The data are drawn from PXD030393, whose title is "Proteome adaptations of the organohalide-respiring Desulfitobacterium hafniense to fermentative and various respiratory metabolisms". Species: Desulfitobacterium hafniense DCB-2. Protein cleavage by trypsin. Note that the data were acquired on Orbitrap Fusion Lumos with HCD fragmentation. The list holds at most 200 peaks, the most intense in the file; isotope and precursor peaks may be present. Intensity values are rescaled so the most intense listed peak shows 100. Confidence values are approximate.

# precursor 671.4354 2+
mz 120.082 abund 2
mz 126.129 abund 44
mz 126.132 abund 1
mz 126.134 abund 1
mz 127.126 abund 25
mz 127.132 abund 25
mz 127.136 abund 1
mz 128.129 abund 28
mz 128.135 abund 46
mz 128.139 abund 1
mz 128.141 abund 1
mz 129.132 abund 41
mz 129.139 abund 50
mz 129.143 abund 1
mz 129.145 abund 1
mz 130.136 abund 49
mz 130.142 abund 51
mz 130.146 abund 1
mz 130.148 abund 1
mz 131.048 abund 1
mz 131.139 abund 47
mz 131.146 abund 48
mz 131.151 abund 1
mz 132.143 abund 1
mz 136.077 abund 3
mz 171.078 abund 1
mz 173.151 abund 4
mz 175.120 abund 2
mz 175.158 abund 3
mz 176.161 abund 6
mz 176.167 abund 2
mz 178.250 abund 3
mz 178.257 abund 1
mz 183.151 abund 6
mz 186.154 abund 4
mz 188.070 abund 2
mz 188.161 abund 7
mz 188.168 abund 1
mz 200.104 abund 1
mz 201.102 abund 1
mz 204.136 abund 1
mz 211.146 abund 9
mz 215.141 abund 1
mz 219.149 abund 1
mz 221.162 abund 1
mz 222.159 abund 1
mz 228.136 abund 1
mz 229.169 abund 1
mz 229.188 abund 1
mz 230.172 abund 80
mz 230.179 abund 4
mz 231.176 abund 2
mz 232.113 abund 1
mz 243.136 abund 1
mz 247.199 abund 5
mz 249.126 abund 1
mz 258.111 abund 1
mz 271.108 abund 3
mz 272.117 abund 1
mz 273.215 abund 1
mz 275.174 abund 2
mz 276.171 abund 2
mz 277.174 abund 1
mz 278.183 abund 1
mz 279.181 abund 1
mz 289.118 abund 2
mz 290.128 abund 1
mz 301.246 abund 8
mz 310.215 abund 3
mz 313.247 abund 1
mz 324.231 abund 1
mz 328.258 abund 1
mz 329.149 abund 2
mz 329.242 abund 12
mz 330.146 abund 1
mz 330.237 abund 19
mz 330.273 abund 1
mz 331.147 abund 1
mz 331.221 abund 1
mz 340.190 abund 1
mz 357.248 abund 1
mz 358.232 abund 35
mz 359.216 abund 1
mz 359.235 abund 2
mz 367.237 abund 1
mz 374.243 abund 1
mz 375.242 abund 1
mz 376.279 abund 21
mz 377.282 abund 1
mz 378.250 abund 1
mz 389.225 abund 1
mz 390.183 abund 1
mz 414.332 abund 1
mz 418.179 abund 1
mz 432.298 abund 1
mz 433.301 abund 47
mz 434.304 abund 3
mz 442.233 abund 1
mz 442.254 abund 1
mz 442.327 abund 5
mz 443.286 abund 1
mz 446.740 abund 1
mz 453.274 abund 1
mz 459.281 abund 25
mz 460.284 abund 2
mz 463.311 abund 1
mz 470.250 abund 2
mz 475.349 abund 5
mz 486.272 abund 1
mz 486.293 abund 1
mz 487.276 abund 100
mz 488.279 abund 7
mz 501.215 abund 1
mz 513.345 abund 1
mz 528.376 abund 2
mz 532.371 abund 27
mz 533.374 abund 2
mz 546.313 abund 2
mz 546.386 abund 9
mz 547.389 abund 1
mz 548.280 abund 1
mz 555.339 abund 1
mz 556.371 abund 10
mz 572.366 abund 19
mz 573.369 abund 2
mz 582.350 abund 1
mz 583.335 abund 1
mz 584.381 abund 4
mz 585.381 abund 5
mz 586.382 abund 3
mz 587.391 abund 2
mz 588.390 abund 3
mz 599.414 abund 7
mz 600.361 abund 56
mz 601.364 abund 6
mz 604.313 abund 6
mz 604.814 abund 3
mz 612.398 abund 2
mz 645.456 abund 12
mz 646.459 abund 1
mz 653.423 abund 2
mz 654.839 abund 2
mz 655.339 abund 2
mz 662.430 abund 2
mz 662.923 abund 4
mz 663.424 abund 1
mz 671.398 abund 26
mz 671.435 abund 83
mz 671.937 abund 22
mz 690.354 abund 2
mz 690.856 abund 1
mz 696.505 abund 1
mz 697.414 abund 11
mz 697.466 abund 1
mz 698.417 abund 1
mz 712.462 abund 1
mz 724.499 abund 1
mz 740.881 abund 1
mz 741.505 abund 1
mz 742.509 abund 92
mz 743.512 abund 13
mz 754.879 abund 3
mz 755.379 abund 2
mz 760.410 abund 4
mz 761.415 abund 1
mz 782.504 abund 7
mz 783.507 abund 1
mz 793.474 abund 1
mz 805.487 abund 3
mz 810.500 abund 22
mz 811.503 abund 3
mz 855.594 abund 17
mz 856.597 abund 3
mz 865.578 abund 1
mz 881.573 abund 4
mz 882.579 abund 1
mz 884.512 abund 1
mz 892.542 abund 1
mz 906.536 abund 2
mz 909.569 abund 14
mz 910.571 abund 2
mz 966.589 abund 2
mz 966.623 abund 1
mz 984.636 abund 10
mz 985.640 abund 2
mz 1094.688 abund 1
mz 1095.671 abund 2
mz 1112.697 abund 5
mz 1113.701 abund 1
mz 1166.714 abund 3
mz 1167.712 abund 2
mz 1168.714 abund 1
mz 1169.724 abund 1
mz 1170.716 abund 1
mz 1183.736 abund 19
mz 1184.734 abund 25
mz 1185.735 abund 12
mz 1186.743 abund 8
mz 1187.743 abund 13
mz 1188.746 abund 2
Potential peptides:
  [+229.1629]-QELPLVGK[+229.1629] (confident, 99%)
Modified residues: a TMT 6/10/11-plex tag on the N-terminus and a TMT 6/10/11-plex tag on K8 | Elemental formula: C56[13C]8H110N12[15N]2O16 | Calculated monoisotopic mass: 1340.8433 Da | Error: +9.6 ppm | Matched intensity: 79% | Bonds covered: 7 of 7 | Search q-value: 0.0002 | Taxon: Desulfitobacterium hafniense | Precursor neutral mass: 1340.856 Da | Residues the ladder does not order: none
Interpreted peaks: 126.129 = reporter | 126.132 = reporter | 126.134 = reporter | 127.126 = reporter | 127.132 = reporter | 127.136 = reporter | 128.129 = reporter | 128.135 = reporter | 128.139 = reporter | 128.141 = reporter | 129.132 = reporter | 129.139 = reporter | 129.143 = reporter | 129.145 = reporter | 130.136 = reporter | 130.142 = reporter | 130.146 = reporter | 130.148 = reporter | 131.139 = reporter | 131.146 = reporter | 131.151 = reporter | 132.143 = reporter iso1 | 183.151 = int. LP-CO | 211.146 = int. LP | 215.141 = int. EL-CO | 230.172 = cleaved tag | 231.176 = cleaved tag iso1 | 243.136 = int. EL | 310.215 = int. PLV | 324.231 = int. LPL | 330.237 = a1 | 340.190 = int. ELP | 358.232 = b1 | 359.235 = b1 iso1 | 367.237 = int. PLVG | 376.279 = y1 | 377.282 = y1 iso1 | 433.301 = y2 | 434.304 = y2 iso1 | 453.274 = int. ELPL | 459.281 = a2 | 460.284 = a2 iso1 | 470.250 = b2-NH3 | 487.276 = b2 | 488.279 = b2 iso1 | 532.371 = y3 | 533.374 = y3 iso1 | 572.366 = a3 | 573.369 = a3 iso1 | 582.350 = b3-H2O | 583.335 = b3-NH3 | 600.361 = b3 | 601.364 = b3 iso1 | 645.456 = y4 | 646.459 = y4 iso1 | 662.430 = precursor-H2O²⁺ | 662.923 = precursor-NH3²⁺ | 663.424 = precursor-NH3²⁺ iso1 | 671.435 = precursor²⁺ | 671.937 = precursor²⁺ iso1 | 697.414 = b4 | 698.417 = b4 iso1 | 742.509 = y5 | 743.512 = y5 iso1 | 782.504 = a5 | 783.507 = a5 iso1 | 793.474 = b5-NH3 | 810.500 = b5 | 811.503 = b5 iso1 | 855.594 = y6 | 856.597 = y6 iso1 | 881.573 = a6 | 882.579 = a6 iso1 | 892.542 = b6-NH3 | 909.569 = b6 | 910.571 = b6 iso1 | 966.589 = b7 | 966.623 = y7-H2O | 984.636 = y7 | 985.640 = y7 iso1